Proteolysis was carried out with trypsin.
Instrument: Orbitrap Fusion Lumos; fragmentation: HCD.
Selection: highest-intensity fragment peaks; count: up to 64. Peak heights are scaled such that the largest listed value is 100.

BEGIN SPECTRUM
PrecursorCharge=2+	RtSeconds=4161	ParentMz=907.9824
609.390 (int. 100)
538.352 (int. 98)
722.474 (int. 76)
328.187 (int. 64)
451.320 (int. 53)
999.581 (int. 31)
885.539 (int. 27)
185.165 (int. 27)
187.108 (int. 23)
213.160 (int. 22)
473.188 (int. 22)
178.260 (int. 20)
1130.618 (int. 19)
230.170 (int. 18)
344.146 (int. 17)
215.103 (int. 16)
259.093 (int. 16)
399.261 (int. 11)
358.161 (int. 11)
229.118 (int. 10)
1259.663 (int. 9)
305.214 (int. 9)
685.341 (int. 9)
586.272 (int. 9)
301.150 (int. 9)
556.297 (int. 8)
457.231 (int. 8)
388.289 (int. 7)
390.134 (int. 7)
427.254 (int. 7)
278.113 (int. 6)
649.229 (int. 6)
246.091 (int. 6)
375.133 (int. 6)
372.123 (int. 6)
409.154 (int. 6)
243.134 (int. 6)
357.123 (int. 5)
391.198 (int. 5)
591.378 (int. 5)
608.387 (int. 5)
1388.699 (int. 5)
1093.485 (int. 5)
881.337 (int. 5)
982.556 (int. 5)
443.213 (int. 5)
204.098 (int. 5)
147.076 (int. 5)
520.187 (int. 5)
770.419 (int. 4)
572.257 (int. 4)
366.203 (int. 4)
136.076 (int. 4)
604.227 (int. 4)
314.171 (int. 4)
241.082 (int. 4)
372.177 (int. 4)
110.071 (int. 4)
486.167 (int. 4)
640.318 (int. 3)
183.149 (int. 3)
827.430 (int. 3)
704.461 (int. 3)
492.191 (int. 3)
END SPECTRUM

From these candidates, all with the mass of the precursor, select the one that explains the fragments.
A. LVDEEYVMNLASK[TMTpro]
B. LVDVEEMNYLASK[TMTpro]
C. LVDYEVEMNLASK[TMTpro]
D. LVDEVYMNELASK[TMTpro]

Candidate B. Matched fragment ions of the b and y series: 9 for A, 15 for B, 7 for C and 10 for D.

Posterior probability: 0.99
Annotated peaks:
609.390  y3
538.352  y2
722.474  y4
328.187  b3
451.320  y1
999.581  y6
885.539  y5
185.165  a2
187.108  int. VD-CO
213.160  b2
473.188  int. DVEE
1130.618  y7
344.146  int. DVE
215.103  int. VD
259.093  int. EE
399.261  a4
358.161  int. VEE
229.118  int. VE
1259.663  y8
305.214  intact tag
685.341  b6
556.297  b5
390.134  int. EEM
427.254  b4
278.113  int. NY
246.091  int. MN
375.133  int. EMN
372.123  int. EEM-H2O
409.154  int. MNY
357.123  int. EMN-H2O
391.198  int. NYL
591.378  y3-H2O
1388.699  y9
1093.485  b9
982.556  y6-NH3
443.213  int. VDVE
136.076  Y immonium
314.171  int. VDV
241.082  int. EE-H2O
704.461  y4-H2O